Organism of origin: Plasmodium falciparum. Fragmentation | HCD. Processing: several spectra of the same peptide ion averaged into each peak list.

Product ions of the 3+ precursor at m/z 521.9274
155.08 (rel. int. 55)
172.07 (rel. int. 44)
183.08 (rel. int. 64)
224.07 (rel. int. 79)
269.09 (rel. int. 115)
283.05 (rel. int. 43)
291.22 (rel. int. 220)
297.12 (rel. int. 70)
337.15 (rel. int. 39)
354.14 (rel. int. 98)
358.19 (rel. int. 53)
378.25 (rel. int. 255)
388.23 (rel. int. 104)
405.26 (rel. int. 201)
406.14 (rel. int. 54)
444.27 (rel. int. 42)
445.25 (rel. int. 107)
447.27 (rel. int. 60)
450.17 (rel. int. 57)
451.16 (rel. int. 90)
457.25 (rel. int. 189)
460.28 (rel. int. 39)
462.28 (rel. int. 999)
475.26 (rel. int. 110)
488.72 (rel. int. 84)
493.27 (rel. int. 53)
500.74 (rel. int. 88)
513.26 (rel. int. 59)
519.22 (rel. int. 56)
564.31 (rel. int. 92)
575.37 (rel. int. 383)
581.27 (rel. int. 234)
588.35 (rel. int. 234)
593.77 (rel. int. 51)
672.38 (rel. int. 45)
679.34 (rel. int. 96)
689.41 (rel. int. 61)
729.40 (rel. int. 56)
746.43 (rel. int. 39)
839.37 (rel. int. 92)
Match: [iTRAQ4plex]-GSSVIHC[Carbamidomethyl]DADSK[iTRAQ4plex] 99%
Elemental formula: C58[13C]6H106N18[15N]2O23S; Cleavages seen: 8 of 11
Interpreted peaks:
- y1, 291.22
- b3-H2O, 358.19
- y2, 378.25
- a4, 447.27
- b4-H2O, 457.25
- b4, 475.26
- y7^2, 488.72
- y3, 493.27
- b8^2, 500.74
- y4, 564.31
- b5, 588.35
- b10^2, 593.77
- y5, 679.34
- y6, 839.37